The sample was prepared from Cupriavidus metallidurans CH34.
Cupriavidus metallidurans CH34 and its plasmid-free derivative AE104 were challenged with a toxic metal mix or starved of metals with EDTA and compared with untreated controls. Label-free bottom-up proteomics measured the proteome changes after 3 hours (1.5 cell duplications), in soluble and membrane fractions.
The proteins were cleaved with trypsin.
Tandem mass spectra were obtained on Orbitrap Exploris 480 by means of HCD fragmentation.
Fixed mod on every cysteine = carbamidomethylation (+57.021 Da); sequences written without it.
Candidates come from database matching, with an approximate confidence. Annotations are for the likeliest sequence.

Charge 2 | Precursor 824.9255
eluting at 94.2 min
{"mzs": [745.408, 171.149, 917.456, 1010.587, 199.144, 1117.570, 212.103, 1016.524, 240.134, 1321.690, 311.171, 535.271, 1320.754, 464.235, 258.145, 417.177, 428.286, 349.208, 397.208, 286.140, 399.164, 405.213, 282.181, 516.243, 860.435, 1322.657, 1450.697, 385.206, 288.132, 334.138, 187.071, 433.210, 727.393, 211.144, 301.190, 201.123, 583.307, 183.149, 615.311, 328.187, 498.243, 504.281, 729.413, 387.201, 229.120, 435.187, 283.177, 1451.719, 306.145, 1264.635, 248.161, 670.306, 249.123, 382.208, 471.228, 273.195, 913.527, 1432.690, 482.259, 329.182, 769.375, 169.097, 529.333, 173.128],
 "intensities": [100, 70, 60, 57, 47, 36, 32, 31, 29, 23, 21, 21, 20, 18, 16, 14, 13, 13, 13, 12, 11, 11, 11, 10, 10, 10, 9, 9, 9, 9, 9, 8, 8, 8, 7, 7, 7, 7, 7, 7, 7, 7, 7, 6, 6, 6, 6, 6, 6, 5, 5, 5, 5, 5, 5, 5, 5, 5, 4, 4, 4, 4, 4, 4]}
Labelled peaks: 248.161 is y2 | 349.208 is y3 | 464.235 is y4 | 535.271 is y5 | 745.408 is y7 | 860.435 is y8 | 917.456 is y9 | 1016.524 is y10 | 1117.570 is y11 | 1264.635 is y12 | 1450.697 is y14 | 199.144 is b2 | 328.187 is b3 | 385.206 is b4 | 727.393 is y7-H2O | 1432.690 is y14-H2O | 615.311 is b6-H2O | 171.149 is a2 | 173.128 is int. TV-CO | 183.149 is int. PL-CO | 187.071 is int. EG | 201.123 is int. TV | 211.144 is int. PL | 229.120 is int. VE | 249.123 is int. FT | 282.181 is int. PLA | 286.140 is int. VEG | 288.132 is int. GFT-H2O | 306.145 is int. GFT | 334.138 is int. EGF | 397.208 is int. DPLA | 405.213 is int. GFTV | 433.210 is int. VEGF | 435.187 is int. EGFT
Sequence: VVEGFTVGDPLADTTK, 99%
Elemental formula: C73H117N17O26
Theoretical neutral mass: 1647.8356 Da
Share of listed intensity explained: 62%
Bond coverage: 12 of 15
Protein: Betaine-aldehyde dehydrogenase (betB, Q1LN16)
Location: 302-317
Organism: Cupriavidus metallidurans
Observed mass: 1647.836 Da
Order not shown by the fragments: P10-L11, T15-K16
Probable co-eluting peptide: ASVAPNVPALAETPALK/2 at m/z 824.97, with 258.145 is b3 | 329.182 is b4 | 428.286 is y4 | 529.333 is y5 | 729.413 is y7 | 913.527 is y9 | 1010.587 is y10 | 1320.754 is y13